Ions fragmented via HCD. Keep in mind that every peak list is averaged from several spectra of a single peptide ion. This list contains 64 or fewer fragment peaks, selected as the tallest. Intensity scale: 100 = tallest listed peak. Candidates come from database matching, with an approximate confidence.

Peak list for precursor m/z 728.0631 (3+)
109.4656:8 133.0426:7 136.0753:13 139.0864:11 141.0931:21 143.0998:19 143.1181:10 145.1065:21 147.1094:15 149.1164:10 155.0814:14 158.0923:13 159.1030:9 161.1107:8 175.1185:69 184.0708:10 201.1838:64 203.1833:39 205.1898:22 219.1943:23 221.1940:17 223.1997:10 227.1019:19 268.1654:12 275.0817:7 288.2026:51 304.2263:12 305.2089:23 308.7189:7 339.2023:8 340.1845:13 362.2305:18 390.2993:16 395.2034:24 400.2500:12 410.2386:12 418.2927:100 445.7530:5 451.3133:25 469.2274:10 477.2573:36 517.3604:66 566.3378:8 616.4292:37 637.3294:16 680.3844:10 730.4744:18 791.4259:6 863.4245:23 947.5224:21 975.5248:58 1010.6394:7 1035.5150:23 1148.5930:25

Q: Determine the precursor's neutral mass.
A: With 1.00728 as the proton mass, (m/z − 1.00728) × 3 = 2181.167 Da.

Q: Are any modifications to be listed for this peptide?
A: Yes. Reportable: an iTRAQ 8-plex tag on the N-terminus, carbamidomethylation on C5 and an iTRAQ 8-plex tag on K15.

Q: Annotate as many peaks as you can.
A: y1 +K[iTRAQ8plex] = 451.3133, y2 +D = 566.3378, y3 +N = 680.3844, b1 +[iTRAQ8plex]-I = 418.2927, b2 +V = 517.3604, b3 +V = 616.4292, b4 +N = 730.4744, b6 +C[Carbamidomethyl]G = 947.5224, a1 = 390.2993, immonium C(cam) = 133.0426, whole tag = 305.2089

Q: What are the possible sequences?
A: [iTRAQ8plex]-IVVNC[Carbamidomethyl]GIGDAAQNDK[iTRAQ8plex] (prob. 0.99)

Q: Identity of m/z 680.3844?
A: m/z: 680.3844 | Ion: y3 | Description: the last 3 residues (NDK), charge 1+

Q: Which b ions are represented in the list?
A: b1, b2, b3, b4 and b6.

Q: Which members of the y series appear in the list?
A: y1, y2 and y3.

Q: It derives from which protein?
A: Large ribosomal subunit protein uL5c (RPL5, O04603), residues 89 to 103.